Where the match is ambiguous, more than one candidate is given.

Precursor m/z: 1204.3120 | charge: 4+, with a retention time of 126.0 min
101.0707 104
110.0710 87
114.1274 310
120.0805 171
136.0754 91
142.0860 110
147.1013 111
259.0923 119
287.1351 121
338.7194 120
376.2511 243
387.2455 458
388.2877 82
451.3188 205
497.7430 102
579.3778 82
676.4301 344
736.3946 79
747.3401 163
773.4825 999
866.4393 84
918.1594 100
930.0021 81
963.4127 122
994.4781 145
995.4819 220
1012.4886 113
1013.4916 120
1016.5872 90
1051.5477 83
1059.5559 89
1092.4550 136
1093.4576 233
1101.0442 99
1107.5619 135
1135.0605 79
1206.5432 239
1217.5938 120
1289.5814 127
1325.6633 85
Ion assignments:
y1: 451.32
y2: 579.38
y3: 676.43
y3++: 338.72
y4: 773.48
y4++: 387.25
b1: 376.25
b5: 963.41
b6: 1092.46
b4-H3PO4: 736.39
b6-H3PO4: 994.48
b7-H3PO4: 1107.56
internal EE: 259.09
internal TQG: 287.14
immonium Q: 101.07
immonium H: 110.07
immonium F: 120.08
immonium Y: 136.08
Proposed peptide: [TMTpro]-AYS[Phospho]QEEITQGFEETGDTLYAPY[Phospho]STHFQLQNQPPQK[TMTpro]
Reliability: 0.35
Also possible: [TMTpro]-AYS[Phospho]QEEITQGFEETGDTLY[Phospho]APYSTHFQLQNQPPQK[TMTpro] [0.30]; [TMTpro]-AYS[Phospho]QEEITQGFEETGDTLYAPYST[Phospho]HFQLQNQPPQK[TMTpro] [0.05]
Neutral mass: 4813.219 Da

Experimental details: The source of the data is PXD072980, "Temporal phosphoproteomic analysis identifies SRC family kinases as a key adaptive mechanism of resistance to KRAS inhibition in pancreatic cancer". Sample organism: Homo sapiens. Experimental condition: strain: Panc 04.03; material: pancreatic cancer cells. Protease for the digest: trypsin. Instrument = Orbitrap Exploris 480; fragmentation = HCD.